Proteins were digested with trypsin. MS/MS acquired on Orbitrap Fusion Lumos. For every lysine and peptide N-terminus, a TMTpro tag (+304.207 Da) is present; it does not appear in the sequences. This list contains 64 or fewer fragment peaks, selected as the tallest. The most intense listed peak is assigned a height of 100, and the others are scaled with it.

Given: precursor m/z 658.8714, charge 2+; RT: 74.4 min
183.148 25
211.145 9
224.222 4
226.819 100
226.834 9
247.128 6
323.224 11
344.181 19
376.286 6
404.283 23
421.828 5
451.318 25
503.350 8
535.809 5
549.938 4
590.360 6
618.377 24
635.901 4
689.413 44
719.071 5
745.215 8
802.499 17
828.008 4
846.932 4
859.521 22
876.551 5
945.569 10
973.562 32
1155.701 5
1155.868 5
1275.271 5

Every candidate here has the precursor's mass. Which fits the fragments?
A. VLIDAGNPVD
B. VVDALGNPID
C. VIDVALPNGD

Choice B (VVDALGNPID). Looking at matched b and y ions, we get 1 for A, 9 for B and 2 for C.

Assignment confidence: 99%
Peak annotations: internal PI-CO at 183.15, internal PI at 211.15, y2+ at 247.13, y3+ at 344.18, a1+ at 376.29, b1+ at 404.28, b2+ at 503.35, b3+ at 618.38, b4+ at 689.41, b5+ at 802.50, b6+ at 859.52, a7+ at 945.57, b7+ at 973.56